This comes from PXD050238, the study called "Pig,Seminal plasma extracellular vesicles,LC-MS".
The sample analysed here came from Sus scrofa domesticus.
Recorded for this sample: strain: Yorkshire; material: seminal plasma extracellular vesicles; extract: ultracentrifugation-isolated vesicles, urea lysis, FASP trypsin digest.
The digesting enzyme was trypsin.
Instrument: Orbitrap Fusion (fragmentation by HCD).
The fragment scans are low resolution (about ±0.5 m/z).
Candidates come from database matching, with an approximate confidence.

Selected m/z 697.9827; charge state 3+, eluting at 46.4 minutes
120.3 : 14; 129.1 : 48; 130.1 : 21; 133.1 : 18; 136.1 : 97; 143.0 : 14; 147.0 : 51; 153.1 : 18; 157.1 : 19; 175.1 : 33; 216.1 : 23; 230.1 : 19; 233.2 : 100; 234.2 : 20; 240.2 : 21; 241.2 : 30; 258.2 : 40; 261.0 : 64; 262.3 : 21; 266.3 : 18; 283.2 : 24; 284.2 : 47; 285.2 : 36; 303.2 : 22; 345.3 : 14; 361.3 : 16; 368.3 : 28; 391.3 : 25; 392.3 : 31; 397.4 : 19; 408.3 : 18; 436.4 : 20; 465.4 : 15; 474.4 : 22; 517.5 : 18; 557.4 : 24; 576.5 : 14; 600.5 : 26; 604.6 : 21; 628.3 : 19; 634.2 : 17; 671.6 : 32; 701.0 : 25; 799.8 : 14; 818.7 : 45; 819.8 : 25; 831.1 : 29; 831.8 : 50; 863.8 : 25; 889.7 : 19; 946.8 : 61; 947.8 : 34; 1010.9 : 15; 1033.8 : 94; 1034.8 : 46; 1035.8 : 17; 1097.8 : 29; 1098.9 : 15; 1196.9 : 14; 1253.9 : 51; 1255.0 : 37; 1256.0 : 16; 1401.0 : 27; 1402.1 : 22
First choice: SSQEPYFGYSGAFNC[Carbamidomethyl]LHK (almost certain, 99%)
Elemental formula: C94H130N24O29S; Monoisotopic mass: 2090.9156 Da; Mass error: +5.1 ppm; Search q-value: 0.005; Measured neutral mass: 2090.926 Da; Termini: one end was not made by the enzyme; Stretches of unproven order: P5-Y6, H17-K18
Annotation: imm F 120.3, imm Y 136.1, y2(2+) 143.0, b2 175.1, y2 284.2, b3 303.2, y3 397.4, y9(2+) 517.5, y4 557.4, y5 671.6, y12(2+) 701.0, y6 818.7, y6+i 819.8, y14(2+) 831.1, y7 889.7, y8 946.8, y8+i 947.8, y9 1033.8, y9+i 1034.8, y10 1196.9, y11 1253.9, y11+i 1255.0, y12 1401.0, y12+i 1402.1